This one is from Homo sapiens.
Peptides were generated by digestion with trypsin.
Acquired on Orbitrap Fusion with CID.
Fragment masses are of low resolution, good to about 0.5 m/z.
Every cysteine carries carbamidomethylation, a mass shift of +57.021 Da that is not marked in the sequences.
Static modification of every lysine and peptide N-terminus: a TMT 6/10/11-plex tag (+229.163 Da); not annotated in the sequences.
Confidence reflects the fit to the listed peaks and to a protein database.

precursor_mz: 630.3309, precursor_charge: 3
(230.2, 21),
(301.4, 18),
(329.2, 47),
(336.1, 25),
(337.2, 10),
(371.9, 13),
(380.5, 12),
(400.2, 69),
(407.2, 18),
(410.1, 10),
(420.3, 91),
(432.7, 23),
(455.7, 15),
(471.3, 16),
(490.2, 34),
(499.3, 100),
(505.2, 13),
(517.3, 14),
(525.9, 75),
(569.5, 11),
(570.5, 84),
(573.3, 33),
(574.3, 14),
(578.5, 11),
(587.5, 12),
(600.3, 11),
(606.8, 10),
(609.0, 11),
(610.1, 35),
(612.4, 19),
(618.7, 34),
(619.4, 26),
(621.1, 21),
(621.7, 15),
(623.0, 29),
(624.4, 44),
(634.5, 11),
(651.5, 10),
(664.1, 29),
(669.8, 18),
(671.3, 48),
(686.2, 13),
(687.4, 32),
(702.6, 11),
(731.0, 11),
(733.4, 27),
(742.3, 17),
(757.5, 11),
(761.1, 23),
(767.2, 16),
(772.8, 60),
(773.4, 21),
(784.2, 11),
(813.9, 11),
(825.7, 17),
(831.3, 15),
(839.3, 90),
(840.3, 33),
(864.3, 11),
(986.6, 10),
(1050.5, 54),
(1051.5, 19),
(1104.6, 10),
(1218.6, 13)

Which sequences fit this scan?
QVIYMDAPAPENGVR
Match probability: 0.98

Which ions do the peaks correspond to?
y6++ 336.1
y7++ 371.9
y8++ 420.3
y9++ 455.7
b7++ 525.9
b9++ 610.1
precursor-H2O+++ 624.4
y6 671.3
b4 733.4
y7 742.3
y14-H2O++ 757.5
y8 839.3
y8 isotope 840.3
b5 864.3
b7 1050.5
b7 isotope 1051.5
b9 1218.6

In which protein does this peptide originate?
Laminin subunit alpha-1 (LAMA1, P25391), residues 1268 to 1282.